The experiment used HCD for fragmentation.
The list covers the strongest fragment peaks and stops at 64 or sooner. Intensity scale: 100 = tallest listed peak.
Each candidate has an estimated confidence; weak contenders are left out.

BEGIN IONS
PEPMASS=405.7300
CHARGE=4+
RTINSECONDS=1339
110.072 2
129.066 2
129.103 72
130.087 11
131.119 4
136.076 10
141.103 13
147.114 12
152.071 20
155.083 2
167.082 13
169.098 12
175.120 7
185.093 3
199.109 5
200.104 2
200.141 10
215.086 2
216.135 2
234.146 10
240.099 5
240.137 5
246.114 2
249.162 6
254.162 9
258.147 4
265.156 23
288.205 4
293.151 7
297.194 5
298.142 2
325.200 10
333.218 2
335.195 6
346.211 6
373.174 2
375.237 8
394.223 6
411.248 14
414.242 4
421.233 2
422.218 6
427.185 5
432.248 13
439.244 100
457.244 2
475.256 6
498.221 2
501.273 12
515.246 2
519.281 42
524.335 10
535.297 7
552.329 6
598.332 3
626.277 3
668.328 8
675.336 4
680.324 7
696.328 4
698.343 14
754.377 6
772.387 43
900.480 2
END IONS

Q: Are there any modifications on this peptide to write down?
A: No modifications to list.

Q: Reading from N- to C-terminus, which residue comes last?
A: Lysine, symbol K.

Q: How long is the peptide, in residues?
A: 15 residues long.

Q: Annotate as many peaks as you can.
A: 147.114 is y1 +K, 346.211 is y3 +AQ, 475.256 is y4 +E, 675.336 is y6 +AE, 772.387 is y7 +P, 900.480 is y8 +K, 254.162 is b2 +RP, 325.200 is b3 +A, 439.244 is b4 +N, 552.329 is b5 +L, 129.103 is y1-H2O, 130.087 is y1-NH3, 258.147 is y2-NH3, 457.244 is y4-H2O, 754.377 is y7-H2O, 421.233 is b4-H2O, 422.218 is b4-NH3, 535.297 is b5-NH3, 411.248 is a4, 524.335 is a5, 297.194 is int PAK, 298.142 is int PAE, 427.185 is int PAEE, 498.221 is int PAEEA, 626.277 is int PAEEAQ

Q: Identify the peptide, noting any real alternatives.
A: RPANLPAKPAEEAQK (confidence 0.99)

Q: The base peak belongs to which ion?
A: It is b4 at m/z 439.244: the first 4 residues (RPAN), charge 1+.

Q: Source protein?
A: TBC1 domain family member 14 (TBC1D14, Q9P2M4), residues 319 to 333.